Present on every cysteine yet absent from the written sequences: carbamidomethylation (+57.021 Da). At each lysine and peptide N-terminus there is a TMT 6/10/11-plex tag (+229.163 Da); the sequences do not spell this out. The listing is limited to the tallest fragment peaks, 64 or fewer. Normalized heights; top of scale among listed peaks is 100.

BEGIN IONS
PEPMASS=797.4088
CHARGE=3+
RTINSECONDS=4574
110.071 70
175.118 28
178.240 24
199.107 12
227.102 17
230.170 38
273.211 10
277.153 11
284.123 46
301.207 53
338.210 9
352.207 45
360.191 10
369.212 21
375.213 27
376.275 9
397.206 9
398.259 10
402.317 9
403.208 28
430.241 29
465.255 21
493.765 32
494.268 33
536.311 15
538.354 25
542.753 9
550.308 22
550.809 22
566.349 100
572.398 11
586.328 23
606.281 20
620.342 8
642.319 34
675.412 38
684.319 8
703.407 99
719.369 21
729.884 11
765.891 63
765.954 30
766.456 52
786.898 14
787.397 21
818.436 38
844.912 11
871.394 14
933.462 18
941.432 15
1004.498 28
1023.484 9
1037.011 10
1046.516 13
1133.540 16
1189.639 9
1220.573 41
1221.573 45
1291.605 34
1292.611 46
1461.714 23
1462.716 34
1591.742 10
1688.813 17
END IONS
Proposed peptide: APPAHPEGLASEADVLSSQER (99%)
Mods: only the fixed ones | Calculated monoisotopic mass: 2389.2077 Da | Mass error: -1.3 ppm | Explained intensity: 70% | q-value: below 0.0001 | Taxon: Felis catus | Observed mass: 2389.205 Da
Fragment ions:
- 175.12: y1
- 606.28: y5
- 719.37: y6
- 360.19: y6²⁺
- 818.44: y7
- 933.46: y8
- 1004.50: y9
- 1133.54: y10
- 1220.57: y11
- 1291.61: y12
- 1461.71: y14
- 301.21: b1
- 398.26: b2
- 566.35: b4
- 703.41: b5
- 352.21: b5²⁺
- 465.26: b7²⁺
- 493.77: b8²⁺
- 550.31: b9²⁺
- 786.90: b14²⁺
- 620.34: b11-H2O²⁺
- 273.21: a1
- 538.35: a4
- 675.41: a5
- 199.11: int PE-CO
- 227.10: int PE
- 284.12: int PEG
- 397.21: int PEGL
- 403.21: int PPAH
- 110.07: H immonium
- 230.17: tag ion
- 494.27: b8²⁺ M+1
- 550.81: b9²⁺ M+1
- 787.40: b14²⁺ M+1
- 1221.57: y11 M+1
- 1292.61: y12 M+1
- 1462.72: y14 M+1

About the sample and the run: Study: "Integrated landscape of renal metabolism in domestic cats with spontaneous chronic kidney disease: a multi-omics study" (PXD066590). Source organism: Felis catus. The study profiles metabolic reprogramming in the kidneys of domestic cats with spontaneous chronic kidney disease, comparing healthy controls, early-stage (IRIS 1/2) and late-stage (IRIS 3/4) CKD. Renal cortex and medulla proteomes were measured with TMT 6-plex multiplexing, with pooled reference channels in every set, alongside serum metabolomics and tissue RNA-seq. The sample: material: kidney cortex. Cleavage enzyme: trypsin. The experiment used Orbitrap Fusion Lumos as its mass spectrometer.